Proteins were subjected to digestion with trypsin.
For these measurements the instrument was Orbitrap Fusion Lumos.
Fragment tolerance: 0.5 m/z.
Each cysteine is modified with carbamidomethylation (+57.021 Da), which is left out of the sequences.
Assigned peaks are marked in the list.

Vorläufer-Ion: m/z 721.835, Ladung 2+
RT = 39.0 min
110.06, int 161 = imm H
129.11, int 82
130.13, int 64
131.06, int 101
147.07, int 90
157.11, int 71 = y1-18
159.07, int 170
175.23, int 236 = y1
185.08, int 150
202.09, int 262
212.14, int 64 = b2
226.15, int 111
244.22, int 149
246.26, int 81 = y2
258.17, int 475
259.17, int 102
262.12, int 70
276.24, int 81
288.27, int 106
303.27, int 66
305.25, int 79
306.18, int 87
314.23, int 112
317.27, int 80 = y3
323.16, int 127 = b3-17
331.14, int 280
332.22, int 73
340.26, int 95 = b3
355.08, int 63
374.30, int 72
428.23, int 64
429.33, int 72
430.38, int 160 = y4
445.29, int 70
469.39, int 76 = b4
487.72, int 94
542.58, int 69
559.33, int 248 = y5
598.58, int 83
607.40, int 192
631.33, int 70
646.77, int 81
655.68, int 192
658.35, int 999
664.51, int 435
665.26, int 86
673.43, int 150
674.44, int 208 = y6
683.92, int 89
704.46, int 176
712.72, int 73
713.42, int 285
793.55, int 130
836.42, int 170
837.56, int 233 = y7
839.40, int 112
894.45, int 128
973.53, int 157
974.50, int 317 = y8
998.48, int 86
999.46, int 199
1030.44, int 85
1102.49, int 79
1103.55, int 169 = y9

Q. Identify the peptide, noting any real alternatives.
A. NPQEHYDELAAR
Match probability: 99%
Lower-ranked matches: -

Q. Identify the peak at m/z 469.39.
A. The ion b4 accounts for m/z 469.39: the first 4 residues (NPQE), charge 1+.

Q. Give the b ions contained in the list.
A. b2, b3 and b4.

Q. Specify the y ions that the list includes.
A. y1, y2, y3, y4, y5, y6, y7, y8 and y9.

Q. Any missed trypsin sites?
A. Zero missed sites.